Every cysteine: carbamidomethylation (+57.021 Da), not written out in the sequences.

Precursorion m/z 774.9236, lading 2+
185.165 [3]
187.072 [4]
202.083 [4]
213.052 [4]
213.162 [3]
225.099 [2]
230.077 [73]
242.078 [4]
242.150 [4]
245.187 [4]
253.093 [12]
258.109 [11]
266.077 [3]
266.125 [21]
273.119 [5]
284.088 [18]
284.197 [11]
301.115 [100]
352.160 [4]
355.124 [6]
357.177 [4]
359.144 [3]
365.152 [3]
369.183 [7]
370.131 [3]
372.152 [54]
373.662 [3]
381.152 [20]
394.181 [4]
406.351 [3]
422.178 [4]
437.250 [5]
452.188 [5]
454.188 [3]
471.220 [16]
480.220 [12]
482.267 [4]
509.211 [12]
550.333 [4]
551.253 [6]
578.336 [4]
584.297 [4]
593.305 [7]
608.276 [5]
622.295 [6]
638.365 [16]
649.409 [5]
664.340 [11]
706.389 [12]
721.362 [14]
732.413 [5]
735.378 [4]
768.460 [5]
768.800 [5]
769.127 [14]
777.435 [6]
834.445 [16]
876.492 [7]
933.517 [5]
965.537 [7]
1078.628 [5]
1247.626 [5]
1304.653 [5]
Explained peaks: {"int. VL-CO": 185.165, "int. DA": 187.072, "a2": 202.083, "b2-NH3": 213.052, "int. VL": 213.162, "int. DH-CO": 225.099, "b2": 230.077, "int. AAV": 242.150, "y2": 245.187, "int. DH": 253.093, "int. DAA": 258.109, "int. HQ": 266.125, "a3": 273.119, "b3-NH3": 284.088, "y3-H2O": 284.197, "b3": 301.115, "int. VDH": 352.160, "b4-NH3": 355.124, "int. DAAV": 357.177, "b4": 372.152, "int. DHQ": 381.152, "int. HQAG": 394.181, "int. DHQA": 452.188, "b5-NH3": 454.188, "b5": 471.220, "int. VDHQ": 480.220, "b6": 584.297, "y6": 638.365, "y7-H2O": 735.378, "y8-H2O": 834.445, "y9": 965.537, "y10": 1078.628, "b12": 1247.626, "b13": 1304.653}
Best candidate: NDAAVLLVDHQAGLL, 99%
Modified residues: none
Monoisotopic mass: 1547.8308 Da
Intensity explained: 73%
Bond coverage: 8 of 14
Neutral mass: 1547.833 Da
Cleavage: one end was not made by the enzyme
Order not shown by the fragments: N1-D2, L7-D9, H10-A12

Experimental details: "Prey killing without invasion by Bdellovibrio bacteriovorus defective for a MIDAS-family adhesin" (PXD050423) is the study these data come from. Proteomics of empty E. coli prey bdelloplasts left after predation by a Bdellovibrio bacteriovorus mutant lacking the MIDAS adhesin gene bd0875. The aim was to show that predator proteins secreted during failed invasion remain in the dead prey. A single enriched sample was analysed. The sample: organism: Escherichia coli prey with Bdellovibrio bacteriovorus predator; strain: B. bacteriovorus HD100 Δbd0875 on E. coli S17-1; material: empty bdelloplasts enriched by Percoll gradient; genotype: predator deletion of bd0875 (MIDAS adhesin). Proteins were subjected to digestion with trypsin. The spectra come from Q Exactive, and fragmentation was by HCD.